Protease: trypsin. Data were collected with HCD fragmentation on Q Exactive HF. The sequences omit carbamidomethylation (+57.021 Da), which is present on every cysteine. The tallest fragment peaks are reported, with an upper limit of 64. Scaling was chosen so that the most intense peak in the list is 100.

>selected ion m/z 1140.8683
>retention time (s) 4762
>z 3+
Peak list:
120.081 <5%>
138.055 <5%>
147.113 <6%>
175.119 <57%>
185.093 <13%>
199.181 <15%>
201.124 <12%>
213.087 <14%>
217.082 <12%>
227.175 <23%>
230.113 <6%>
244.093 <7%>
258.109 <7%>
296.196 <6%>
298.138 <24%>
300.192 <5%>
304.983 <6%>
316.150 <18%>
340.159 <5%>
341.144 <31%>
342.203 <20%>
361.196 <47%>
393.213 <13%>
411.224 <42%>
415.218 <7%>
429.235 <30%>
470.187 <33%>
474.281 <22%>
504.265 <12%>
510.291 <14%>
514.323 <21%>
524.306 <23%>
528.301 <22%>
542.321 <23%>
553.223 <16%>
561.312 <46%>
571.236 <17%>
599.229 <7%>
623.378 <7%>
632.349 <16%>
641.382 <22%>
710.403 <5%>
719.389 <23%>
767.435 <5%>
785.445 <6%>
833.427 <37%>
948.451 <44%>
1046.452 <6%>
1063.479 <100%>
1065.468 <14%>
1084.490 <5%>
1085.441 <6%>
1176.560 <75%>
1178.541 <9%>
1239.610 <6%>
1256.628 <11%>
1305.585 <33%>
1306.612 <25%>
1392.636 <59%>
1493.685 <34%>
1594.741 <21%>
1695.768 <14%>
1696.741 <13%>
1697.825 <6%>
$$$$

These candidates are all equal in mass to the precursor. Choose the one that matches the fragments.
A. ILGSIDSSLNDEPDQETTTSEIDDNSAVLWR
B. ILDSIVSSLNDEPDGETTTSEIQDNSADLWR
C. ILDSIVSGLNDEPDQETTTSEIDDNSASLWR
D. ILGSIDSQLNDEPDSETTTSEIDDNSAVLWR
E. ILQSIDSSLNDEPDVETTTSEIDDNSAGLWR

Best fit: C
Matched b and y ions by option: 4 for A, 8 for B, 22 for C, 4 for D and 4 for E.

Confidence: almost certain, 99%
Ions assigned: y1 = 175.119 | internal PD-CO = 185.093 | a2 = 199.181 | internal SI = 201.124 | internal PD = 213.087 | internal SE = 217.082 | b2 = 227.175 | internal QE-CO = 230.113 | internal DQ = 244.093 | internal QE = 258.109 | internal LDS-H2O = 298.138 | internal SIV = 300.192 | internal LDS = 316.150 | internal PDQ = 341.144 | b3 = 342.203 | y2 = 361.196 | b4-H2O = 411.224 | internal DSIV = 415.218 | b4 = 429.235 | internal EPDQ = 470.187 | y3 = 474.281 | a5 = 514.323 | b5-H2O = 524.306 | b5 = 542.321 | y4 = 561.312 | internal PDQET = 571.236 | b6-H2O = 623.378 | y5 = 632.349 | b6 = 641.382 | b7-H2O = 710.403 | y6 = 719.389 | b8-H2O = 767.435 | b8 = 785.445 | y7 = 833.427 | y8 = 948.451 | y9-NH3 = 1046.452 | y9 = 1063.479 | y10 = 1176.560 | b12-NH3 = 1239.610 | b12 = 1256.628 | y11 = 1305.585 | y12 = 1392.636 | y13 = 1493.685 | y14 = 1594.741 | y15 = 1695.768